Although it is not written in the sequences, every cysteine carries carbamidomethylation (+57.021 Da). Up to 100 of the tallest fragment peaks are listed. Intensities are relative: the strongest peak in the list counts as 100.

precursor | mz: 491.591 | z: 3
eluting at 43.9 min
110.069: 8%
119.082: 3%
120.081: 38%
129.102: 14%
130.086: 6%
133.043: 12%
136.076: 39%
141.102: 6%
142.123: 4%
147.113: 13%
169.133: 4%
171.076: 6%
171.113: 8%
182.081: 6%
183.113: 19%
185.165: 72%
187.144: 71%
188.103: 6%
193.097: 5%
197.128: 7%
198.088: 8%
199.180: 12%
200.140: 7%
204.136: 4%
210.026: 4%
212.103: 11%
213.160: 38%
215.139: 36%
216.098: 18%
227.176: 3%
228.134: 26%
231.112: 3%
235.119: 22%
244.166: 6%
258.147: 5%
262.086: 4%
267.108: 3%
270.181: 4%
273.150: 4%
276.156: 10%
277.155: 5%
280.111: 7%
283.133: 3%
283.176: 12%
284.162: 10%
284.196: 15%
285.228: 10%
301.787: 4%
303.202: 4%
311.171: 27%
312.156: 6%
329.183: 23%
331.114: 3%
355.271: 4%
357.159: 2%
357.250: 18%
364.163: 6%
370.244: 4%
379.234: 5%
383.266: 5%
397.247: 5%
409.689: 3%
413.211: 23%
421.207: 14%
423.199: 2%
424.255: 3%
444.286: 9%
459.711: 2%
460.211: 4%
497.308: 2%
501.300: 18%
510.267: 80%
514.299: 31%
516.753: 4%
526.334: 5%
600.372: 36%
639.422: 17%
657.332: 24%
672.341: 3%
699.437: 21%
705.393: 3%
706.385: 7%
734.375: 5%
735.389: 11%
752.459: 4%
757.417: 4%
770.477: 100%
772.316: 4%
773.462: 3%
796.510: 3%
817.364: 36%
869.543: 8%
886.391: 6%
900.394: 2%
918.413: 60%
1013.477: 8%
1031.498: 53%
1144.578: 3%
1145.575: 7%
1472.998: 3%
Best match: INTILTCFPHEK
Reliability: secure
PTMs: only the fixed ones
Chemical formula: C66H105N17O19S
Monoisotopic mass: 1471.7493 Da
Bonds covered: 10 of 11
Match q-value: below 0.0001
Neutral mass: 1471.751 Da
Order not fixed by the main ion series: I1-N2
Fragment annotation:
510.267 → y4
918.413 → y7
1031.498 → y8
120.081 → F immonium
817.364 → y6
311.171 → b3-H2O
228.134 → b2
657.332 → y5
329.183 → b3
413.211 → y3
129.102 → y1-H2O
147.113 → y1
133.043 → C(cam) immonium
276.156 → y2
110.069 → H immonium
1013.477 → y8-H2O
200.140 → a2
312.156 → b3-NH3
364.163 → internal PHE
130.086 → y1-NH3
258.147 → y2-H2O
424.255 → b4-H2O
1144.578 → y9
459.711 → y7^2
900.394 → y7-H2O

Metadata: The specimen is from Sordaria macrospora. Sample details: strain: R19027 (wild type); genotype: wild type; genome: PRJNA391581; material: mycelium; time: 7 days; medium: BMM liquid medium; method: trypsin digestion, pH 8. Digested with trypsin.